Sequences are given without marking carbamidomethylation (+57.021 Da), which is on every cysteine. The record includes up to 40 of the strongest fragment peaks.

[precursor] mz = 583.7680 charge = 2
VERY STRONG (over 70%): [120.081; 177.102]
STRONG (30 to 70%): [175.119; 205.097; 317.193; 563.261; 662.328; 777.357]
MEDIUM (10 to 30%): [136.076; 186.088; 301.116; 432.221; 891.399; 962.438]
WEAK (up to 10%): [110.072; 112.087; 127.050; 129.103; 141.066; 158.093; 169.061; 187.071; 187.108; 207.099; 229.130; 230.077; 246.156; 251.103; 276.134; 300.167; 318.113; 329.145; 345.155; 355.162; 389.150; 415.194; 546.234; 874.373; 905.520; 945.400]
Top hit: GFANDVMDAAR (secure, 99%)
PTMs: none
Share of listed intensity explained: 89%
Bonds covered: 9 of 10
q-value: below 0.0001
Observed mass: 1165.521 Da
Fragment matches: 175.119 y1 | 246.156 y2 | 317.193 y3 | 432.221 y4 | 563.261 y5 | 662.328 y6 | 777.357 y7 | 891.399 y8 | 962.438 y9 | 205.097 b2 | 276.134 b3 | 158.093 y1-NH3 | 229.130 y2-NH3 | 300.167 y3-NH3 | 415.194 y4-NH3 | 546.234 y5-NH3 | 874.373 y8-NH3 | 177.102 a2 | 186.088 internal AN | 187.071 internal DA | 230.077 internal ND | 301.116 internal AND | 318.113 internal MDA | 329.145 internal NDV | 389.150 internal MDAA | 112.087 immonium R-NH3 | 120.081 immonium F

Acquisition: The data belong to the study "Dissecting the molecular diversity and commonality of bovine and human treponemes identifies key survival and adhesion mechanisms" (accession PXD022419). Experimental condition: material: cell pellet. Digest: trypsin. The experiment used Q Exactive as its mass spectrometer.